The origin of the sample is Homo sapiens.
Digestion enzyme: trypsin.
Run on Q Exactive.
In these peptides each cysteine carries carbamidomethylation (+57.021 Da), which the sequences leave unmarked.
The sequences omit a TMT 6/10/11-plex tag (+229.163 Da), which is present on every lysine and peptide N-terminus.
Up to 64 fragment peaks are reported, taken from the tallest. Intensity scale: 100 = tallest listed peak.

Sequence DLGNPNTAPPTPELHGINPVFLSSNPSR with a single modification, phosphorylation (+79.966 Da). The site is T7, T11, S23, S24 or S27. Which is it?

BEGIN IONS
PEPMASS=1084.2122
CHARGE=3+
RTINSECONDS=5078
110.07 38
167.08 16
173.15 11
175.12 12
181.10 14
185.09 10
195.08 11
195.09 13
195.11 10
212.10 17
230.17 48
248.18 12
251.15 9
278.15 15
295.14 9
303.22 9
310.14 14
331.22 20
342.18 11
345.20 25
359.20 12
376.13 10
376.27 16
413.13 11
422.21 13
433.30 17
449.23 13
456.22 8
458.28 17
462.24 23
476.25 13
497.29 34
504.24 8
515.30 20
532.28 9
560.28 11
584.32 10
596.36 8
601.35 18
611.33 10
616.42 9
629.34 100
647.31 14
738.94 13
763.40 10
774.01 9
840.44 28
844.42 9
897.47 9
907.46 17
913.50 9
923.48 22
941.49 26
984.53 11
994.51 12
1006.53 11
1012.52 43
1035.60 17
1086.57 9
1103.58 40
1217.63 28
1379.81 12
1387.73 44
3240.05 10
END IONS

The observation of b7 at 941.49 and b8 at 1012.52 is consistent with T11 and inconsistent with T7. T11 accounts for y8 at 907.46, y10 at 1103.58 and y11 at 1217.63, which S23 cannot do. T11 accounts for y8 at 907.46, y10 at 1103.58 and y11 at 1217.63, which S24 cannot do. The modified site is T11, giving DLGNPNTAPPT[+79.9663]PELHGINPVFLSSNPSR.

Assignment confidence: 99%
Assigned peaks: b4 629.34, intact tag 230.17, y13 1387.73, b8 1012.52, y10 1103.58, H immonium 110.07, b3-H2O 497.29, b6 840.44, y11 1217.63, b7 941.49, b1 345.20, b7-H2O 923.48, b3 515.30, a4 601.35, b2 458.28, y8 907.46, internal NP 212.10, internal PS-H2O 167.08, y6 647.31, internal HGIN 422.21, internal HG 195.09, b8-H2O 994.51, y3 359.20, y1 175.12, a8 984.53, y5 560.28, y3-NH3 342.18, y9 1006.53, internal PP 195.11, b4-H2O 611.33, internal PPT[+79.9663] 376.13, internal PS 185.09, internal LH 251.15, y4-NH3 456.22